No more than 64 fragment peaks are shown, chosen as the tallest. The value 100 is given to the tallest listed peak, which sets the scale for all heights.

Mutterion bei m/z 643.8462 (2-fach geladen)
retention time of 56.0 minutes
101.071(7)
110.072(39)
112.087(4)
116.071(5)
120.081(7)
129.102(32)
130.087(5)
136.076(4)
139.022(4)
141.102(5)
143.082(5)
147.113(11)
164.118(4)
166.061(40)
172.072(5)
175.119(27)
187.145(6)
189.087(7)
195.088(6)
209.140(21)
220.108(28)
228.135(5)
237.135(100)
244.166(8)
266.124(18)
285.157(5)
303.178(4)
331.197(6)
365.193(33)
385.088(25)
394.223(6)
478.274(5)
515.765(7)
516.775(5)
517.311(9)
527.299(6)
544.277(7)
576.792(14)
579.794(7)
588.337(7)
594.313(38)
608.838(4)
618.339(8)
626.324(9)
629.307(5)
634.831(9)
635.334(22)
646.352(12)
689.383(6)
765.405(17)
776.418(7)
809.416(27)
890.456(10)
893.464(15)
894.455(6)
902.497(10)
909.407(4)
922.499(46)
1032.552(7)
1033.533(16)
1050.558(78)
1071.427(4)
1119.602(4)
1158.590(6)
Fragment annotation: imm(Q) = 101.071, imm(H) = 110.072, imm(R-NH3) = 112.087, imm(F) = 120.081, y_1 = 175.119, b_4 = 394.223, y_8++ = 515.765, y_9++ = 544.277, y_10++ = 579.794, y_5 = 618.339, p-H2O++ = 634.831, p-NH3++ = 635.334, y_6 = 765.405, y_7 = 893.464, y_10 = 1158.590
Candidate: KAGHQFGVTWR
Assignment confidence: 90%
Alternatives: nothing close
Modifications: none
Elemental formula: C59H87N19O14
Calculated monoisotopic mass: 1285.6680 Da
Bond coverage: 7 of 10
Source protein: Small ribosomal subunit protein mS39 (PTCD3, Q96EY7)
Protein positions: 229-239
Taxon: Homo sapiens
Probable co-eluting peptide: VHQLYETIQR, 2+, precursor 643.85. Ions: b_2 = 237.135, y_2 = 303.178, b_3 = 365.193, y_4 = 517.311, y_5 = 646.352, y_6 = 809.416, y_7 = 922.499, y_8 = 1050.558

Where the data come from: Species in the dataset: Homo sapiens and Mus musculus. Protease for the digest: trypsin. Spectra from Q Exactive.